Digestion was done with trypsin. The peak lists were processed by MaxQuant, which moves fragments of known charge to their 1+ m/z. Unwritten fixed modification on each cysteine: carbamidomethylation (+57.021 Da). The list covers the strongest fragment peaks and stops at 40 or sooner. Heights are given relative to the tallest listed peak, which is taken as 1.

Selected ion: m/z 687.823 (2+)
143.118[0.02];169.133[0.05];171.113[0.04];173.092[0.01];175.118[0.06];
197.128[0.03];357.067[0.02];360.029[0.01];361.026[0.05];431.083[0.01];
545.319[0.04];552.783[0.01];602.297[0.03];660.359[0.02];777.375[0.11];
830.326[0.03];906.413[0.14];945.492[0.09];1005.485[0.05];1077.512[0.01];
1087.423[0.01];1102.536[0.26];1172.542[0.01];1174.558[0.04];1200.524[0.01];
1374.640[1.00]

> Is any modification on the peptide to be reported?
No, none.

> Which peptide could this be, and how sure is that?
{"AENDERDAWLR": "99%"}

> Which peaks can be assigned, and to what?
173.09 [a2] | 175.12 [y1] | 545.32 [y4] | 830.33 [b7] | 945.49 [y7] | 1174.56 [y9] | 1200.52 [b10] | 1374.64 [precursor]

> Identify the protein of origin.
SFRICE_007347 (SFRICE_007347, A0A2H1V364, Spodoptera frugiperda), residues 411 to 421 (not unique: other genes encoding it, 2).

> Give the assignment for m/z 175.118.
m/z 175.118 is labelled y1, which refers to the last residue (R), charge 1+.